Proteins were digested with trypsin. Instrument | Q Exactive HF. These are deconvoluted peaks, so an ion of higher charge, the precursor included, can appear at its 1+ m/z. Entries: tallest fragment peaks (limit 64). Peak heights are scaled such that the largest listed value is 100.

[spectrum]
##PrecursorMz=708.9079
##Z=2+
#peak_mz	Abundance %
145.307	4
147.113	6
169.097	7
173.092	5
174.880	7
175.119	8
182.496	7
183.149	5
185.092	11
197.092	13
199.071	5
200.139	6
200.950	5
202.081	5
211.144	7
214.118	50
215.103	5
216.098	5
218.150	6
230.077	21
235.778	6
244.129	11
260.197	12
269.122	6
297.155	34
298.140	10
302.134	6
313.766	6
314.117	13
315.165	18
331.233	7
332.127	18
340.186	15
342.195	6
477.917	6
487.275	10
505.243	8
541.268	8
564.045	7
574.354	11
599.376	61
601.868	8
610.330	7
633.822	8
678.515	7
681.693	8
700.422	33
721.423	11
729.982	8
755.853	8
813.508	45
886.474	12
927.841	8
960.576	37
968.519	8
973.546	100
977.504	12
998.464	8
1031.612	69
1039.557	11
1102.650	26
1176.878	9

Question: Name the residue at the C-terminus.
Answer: The residue is lysine (K).

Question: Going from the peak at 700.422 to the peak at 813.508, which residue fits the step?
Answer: The gap amounts to 113.086; the matching residue is leucine or isoleucine (L/I) at residue mass 113.084.

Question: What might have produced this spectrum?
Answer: VNTAAFLTPLELK, very high

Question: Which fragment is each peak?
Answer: 1031.61 (y9); 599.38 (y5); 214.12 (b2); 813.51 (y7); 960.58 (y8); 297.16 (b3-18); 700.42 (y6); 1102.65 (y10); 315.17 (b3); 340.19 (int. PLE); 197.09 (b2-17); 260.20 (y2); 244.13 (int. TAA); 298.14 (b3-17); 211.14 (int. PL); 147.11 (y1); 216.10 (int. NT); 173.09 (int. TA); 183.15 (int. PL-28)